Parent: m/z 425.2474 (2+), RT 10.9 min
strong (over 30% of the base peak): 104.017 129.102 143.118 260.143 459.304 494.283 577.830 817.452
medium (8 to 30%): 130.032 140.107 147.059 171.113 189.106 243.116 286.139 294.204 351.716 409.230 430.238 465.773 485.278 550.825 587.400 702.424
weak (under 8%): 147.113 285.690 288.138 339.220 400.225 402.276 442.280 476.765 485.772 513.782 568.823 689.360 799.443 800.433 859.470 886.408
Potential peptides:
* GDFKAIAK | 90%
Formula: C39H64N10O11; Monoisotopic mass: 848.4756 Da; Precursor mass error: +5.5 ppm; Share of listed intensity explained: 6%; Cleavages seen: 3 of 7; Protein match: Uncharacterized protein (Amuc_1704, B2UMG6); Taxon: Akkermansia muciniphila
Peaks accounted for: y1-H2O at 129.10, y1 at 147.11, y6^2 at 339.22, y4 at 402.28

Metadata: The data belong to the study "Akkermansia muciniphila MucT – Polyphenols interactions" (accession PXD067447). Organism(s): Akkermansia muciniphila ATCC BAA-835. The sample: strain: MucT (ATCC BAA-835); material: cells; medium: basal medium; treatment: vehicle control; time: 12 h. The protease used was trypsin. Mass spectrometer: Orbitrap Exploris 480. Fragmentation method: HCD.